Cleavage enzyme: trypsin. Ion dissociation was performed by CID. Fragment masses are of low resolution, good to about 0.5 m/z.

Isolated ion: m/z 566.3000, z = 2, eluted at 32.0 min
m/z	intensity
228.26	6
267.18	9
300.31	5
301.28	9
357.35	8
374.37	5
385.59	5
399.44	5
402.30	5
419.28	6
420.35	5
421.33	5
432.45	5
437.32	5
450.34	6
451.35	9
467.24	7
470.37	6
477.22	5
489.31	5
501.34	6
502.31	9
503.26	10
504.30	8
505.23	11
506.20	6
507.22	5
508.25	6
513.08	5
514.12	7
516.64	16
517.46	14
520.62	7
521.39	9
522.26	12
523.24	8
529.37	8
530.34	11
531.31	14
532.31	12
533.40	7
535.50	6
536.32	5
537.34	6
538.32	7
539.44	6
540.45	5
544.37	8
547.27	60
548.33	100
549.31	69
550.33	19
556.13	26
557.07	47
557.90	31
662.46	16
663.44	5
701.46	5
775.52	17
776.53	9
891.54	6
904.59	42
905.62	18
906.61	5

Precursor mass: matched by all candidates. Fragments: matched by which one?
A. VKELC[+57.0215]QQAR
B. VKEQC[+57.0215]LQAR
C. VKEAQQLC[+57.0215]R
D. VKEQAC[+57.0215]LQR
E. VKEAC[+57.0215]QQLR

A; VKELC[+57.0215]QQAR.

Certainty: 99%
Fragment annotation:
y3+	374.37
y4+	502.31
y5+	662.46
y6+	775.52
y7+	904.59
b4+	470.37
p-H2O++	557.07
y5+ isotope	663.44
y6+ isotope	776.53
y7+ isotope	905.62